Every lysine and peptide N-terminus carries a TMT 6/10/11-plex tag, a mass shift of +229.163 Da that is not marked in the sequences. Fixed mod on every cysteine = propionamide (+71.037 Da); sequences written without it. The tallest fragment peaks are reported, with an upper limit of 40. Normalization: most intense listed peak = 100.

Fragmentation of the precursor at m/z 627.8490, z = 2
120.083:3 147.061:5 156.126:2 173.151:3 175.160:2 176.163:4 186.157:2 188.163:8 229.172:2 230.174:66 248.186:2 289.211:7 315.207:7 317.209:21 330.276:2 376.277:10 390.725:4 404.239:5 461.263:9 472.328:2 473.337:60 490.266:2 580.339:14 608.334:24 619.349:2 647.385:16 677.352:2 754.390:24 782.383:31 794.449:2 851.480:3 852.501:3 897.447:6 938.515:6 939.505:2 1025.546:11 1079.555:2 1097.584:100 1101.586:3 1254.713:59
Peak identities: 120.083 (Imm-F), 230.174 (cleaved tag), 289.211 (a1), 317.209 (b1), 376.277 (y1), 404.239 (b2), 461.263 (b3), 473.337 (y2), 580.339 (a4), 608.334 (b4), 619.349 (parent-NH3²⁺), 647.385 (y3), 754.390 (a5), 782.383 (b5), 794.449 (y4), 851.480 (y5), 938.515 (y6), 1254.713 (parent)
First choice: SSGFCPK
Assignment confidence: very high, 99%
Formula: C50[13C]8H93N11[15N]2O15S | Calculated mass: 1253.6844 Da | Mass error: -0.7 ppm | Matched intensity: 67% | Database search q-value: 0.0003 | Protein's organism: Mus musculus

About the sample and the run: Taxon: Mus musculus. Sample conditions: material: brain myelin; mixed conditions: wild type and FA2H knockout at 6, 13 and 17 months. Proteolysis: trypsin. MS/MS acquired on LTQ Orbitrap Velos. Multiply charged fragments may be listed at their singly charged m/z, since the data were charge-deconvoluted.